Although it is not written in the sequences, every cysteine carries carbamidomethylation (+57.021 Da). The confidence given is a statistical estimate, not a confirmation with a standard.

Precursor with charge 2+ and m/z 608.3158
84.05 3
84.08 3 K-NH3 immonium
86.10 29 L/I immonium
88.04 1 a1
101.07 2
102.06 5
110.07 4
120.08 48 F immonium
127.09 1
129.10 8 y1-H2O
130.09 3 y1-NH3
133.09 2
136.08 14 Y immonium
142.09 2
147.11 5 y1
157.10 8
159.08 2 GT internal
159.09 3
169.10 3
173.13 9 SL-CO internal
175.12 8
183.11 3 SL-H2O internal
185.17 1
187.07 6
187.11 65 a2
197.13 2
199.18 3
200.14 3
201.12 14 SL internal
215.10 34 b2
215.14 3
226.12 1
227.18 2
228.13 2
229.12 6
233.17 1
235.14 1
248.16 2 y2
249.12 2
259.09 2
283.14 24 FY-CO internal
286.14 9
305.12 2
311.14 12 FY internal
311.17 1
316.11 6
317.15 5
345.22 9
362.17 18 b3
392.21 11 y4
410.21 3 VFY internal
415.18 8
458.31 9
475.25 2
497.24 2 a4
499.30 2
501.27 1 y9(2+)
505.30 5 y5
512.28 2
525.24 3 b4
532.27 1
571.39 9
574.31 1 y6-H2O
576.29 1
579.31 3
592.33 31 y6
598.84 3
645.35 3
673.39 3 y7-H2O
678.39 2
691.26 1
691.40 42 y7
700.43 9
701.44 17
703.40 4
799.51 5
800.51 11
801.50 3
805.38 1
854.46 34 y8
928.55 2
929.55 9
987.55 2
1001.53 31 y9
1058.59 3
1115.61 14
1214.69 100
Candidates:
1) DVFYVSLSGTK, 0.99
Formula: C56H86N12O18 | Calculated mass: 1214.6183 Da | Precursor mass error: -1.0 ppm | Share of listed intensity explained: 58% | Cleavages seen: 8 of 10 | Residues whose order the peaks leave open: D1-V2, S8-G9

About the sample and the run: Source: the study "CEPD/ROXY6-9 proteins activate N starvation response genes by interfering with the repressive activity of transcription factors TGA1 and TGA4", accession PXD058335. Organism(s): Arabidopsis thaliana. The sample: strain: Col-0; material: root; treatment: biotin 150 µM, 1 h; extract: streptavidin pull-down of biotinylated proteins. The peptides come from proteins digested with trypsin. Mass spectrometer used: Q Exactive HF. Where isotope peaks gave a fragment's charge, it was converted to its singly charged m/z.